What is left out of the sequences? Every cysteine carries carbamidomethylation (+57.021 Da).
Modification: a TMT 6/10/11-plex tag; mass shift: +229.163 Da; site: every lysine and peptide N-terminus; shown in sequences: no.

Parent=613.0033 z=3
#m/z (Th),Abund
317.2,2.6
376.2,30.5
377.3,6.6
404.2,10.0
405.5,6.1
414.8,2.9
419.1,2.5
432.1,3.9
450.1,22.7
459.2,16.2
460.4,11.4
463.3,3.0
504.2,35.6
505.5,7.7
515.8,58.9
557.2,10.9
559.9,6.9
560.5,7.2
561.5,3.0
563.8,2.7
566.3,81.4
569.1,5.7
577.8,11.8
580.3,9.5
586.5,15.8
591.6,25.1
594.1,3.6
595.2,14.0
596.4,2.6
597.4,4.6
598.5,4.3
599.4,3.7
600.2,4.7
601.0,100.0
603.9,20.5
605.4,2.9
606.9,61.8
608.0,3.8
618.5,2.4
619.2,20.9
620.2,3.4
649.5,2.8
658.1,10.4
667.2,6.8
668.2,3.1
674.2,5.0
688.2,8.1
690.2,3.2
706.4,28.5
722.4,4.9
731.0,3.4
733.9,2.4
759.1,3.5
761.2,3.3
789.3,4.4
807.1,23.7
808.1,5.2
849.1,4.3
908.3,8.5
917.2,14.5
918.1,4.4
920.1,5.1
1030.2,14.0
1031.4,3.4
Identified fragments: {"376.2": "y1 +K", "504.2": "y2 +Q", "619.2": "y3 +D", "706.4": "y4 +S", "807.1": "y5 +T", "404.2": "y5^2", "557.2": "b3 +ETP", "658.1": "b4 +T", "917.2": "b7 +TSA", "459.2": "b7^2", "1030.2": "b8 +I", "515.8": "b8^2", "566.3": "b9^2 +T", "688.2": "y4-H2O", "789.3": "y5-H2O", "450.1": "b7-H2O^2", "601.0": "b10-H2O^2", "432.1": "a2", "460.4": "y6^2 or b2", "606.9": "p-H2O^3", "377.3": "y1 M+1", "620.2": "y3 M+1", "808.1": "y5 M+1", "918.1": "b7 M+1", "1031.4": "b8 M+1"}
Peptide candidates:
#1 ETPTTSAITSDQK, high, 99%
Calculated mass: 1835.9882 Da
Intensity explained: 71%
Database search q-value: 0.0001
Protein: Protein FAM234B (Fam234b, Q8BYI8)
Location: 481-493
Precursor neutral mass: 1835.988 Da

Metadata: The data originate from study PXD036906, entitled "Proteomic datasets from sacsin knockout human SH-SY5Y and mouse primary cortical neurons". This one is from Mus musculus. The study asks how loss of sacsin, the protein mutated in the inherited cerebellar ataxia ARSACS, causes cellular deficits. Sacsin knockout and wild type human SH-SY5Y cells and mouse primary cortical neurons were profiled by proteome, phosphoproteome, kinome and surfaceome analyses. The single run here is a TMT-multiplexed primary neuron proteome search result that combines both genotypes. Protein cleavage by trypsin. Which fragmentation method? CID. MS2 resolution: low (0.5 m/z tolerance).